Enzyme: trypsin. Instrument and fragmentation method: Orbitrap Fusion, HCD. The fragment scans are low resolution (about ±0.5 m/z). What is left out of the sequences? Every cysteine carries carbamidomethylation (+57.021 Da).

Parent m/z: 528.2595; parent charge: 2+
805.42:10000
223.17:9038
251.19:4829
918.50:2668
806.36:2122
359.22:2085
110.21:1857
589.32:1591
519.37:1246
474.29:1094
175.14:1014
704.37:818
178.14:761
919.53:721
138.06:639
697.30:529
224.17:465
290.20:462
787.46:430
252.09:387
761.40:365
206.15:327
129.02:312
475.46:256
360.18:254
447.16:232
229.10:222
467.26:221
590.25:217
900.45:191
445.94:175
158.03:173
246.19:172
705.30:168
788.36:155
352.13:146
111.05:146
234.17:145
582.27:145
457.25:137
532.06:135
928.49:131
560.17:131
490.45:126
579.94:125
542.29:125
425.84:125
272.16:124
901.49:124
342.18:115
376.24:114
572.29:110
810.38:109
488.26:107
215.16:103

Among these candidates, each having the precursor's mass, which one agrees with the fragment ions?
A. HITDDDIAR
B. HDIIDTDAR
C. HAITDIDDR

The peptide is HITDDDIAR (A). Matches among the b and y ions: 15 for A, 4 for B and 3 for C.

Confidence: firm
Ion assignments:
175.14	y(1)+
223.17	a(2)+
246.19	y(2)+
251.19	b(2)+
359.22	y(3)+
360.18	y(3)+ iso1
467.26	b(4)+
474.29	y(4)+
475.46	y(4)+ iso1
519.37	p-H2O++
589.32	y(5)+
590.25	y(5)+ iso1
697.30	b(6)+
704.37	y(6)+
705.30	y(6)+ iso1
787.46	y(7)-H2O+
805.42	y(7)+
806.36	y(7)+ iso1
918.50	y(8)+
919.53	y(8)+ iso1